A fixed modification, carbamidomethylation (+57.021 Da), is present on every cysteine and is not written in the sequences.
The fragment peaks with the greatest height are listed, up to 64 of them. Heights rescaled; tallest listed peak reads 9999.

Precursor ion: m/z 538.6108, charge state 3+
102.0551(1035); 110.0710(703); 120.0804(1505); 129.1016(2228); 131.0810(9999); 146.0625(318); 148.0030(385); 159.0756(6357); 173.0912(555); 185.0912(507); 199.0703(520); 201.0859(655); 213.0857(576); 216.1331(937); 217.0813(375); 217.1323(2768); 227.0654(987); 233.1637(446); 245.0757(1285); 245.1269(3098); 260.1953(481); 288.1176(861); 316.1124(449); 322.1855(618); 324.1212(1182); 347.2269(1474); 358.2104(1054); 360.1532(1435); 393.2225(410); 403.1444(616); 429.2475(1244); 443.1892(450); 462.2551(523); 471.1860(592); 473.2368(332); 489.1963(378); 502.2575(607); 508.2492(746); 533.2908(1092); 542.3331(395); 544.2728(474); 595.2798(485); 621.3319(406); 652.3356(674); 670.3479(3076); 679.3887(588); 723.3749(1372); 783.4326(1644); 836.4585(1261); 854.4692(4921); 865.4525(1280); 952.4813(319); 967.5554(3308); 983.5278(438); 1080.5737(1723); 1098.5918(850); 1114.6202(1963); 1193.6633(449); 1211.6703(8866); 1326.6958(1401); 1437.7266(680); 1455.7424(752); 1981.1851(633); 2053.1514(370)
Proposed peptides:
* SAEDPFIAIHADSKL (confidence 0.99)
Mods: none | Precursor mass error: +0.5 ppm | Intensity explained: 82% | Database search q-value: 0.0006 | Neutral mass: 1612.811 Da | Order taken from the database: S1-A2, K14-L15
Fragment matches:
102.0551(1035) "imm(E)"; 110.0710(703) "imm(H)"; 120.0804(1505) "imm(F)"; 129.1016(2228) "?"; 131.0810(9999) "a2"; 146.0625(318) "?"; 148.0030(385) "?"; 159.0756(6357) "b2"; 173.0912(555) "internal AE-CO"; 185.0912(507) "internal DP-CO"; 199.0703(520) "?"; 201.0859(655) "internal AE"; 213.0857(576) "internal DP"; 216.1331(937) "internal SK"; 217.0813(375) "internal ED-CO"; 217.1323(2768) "internal PF-CO"; 227.0654(987) "internal ED-H2O"; 233.1637(446) "?"; 245.0757(1285) "internal ED"; 245.1269(3098) "internal PF"; 260.1953(481) "y2"; 288.1176(861) "b3"; 316.1124(449) "internal AED"; 322.1855(618) "internal AIH"; 324.1212(1182) "?"; 347.2269(1474) "y3"; 358.2104(1054) "internal PFI"; 360.1532(1435) "internal DPF"; 393.2225(410) "internal AIHA"; 403.1444(616) "b4"; 429.2475(1244) "internal PFIA"; 443.1892(450) "?"; 462.2551(523) "y4"; 471.1860(592) "?"; 473.2368(332) "internal DPFI"; 489.1963(378) "internal EDPF"; 502.2575(607) "?"; 508.2492(746) "?"; 533.2908(1092) "y5"; 542.3331(395) "internal PFIAI"; 544.2728(474) "?"; 595.2798(485) "?"; 621.3319(406) "?"; 652.3356(674) "y6-H2O"; 670.3479(3076) "y6"; 679.3887(588) "internal PFIAIH"; 723.3749(1372) "?"; 783.4326(1644) "y7"; 836.4585(1261) "y8-H2O"; 854.4692(4921) "y8"; 865.4525(1280) "?"; 952.4813(319) "?"; 967.5554(3308) "y9"; 983.5278(438) "?"; 1080.5737(1723) "?"; 1098.5918(850) "?"; 1114.6202(1963) "y10"; 1193.6633(449) "y11-H2O"; 1211.6703(8866) "y11"; 1326.6958(1401) "y12"; 1437.7266(680) "y13-H2O"; 1455.7424(752) "y13"; 1981.1851(633) "?"; 2053.1514(370) "?"

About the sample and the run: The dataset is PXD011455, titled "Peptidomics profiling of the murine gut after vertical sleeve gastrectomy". The sample was taken from Mus musculus. The peptides went into the measurement without being digested by a protease. Spectrometer: Q Exactive.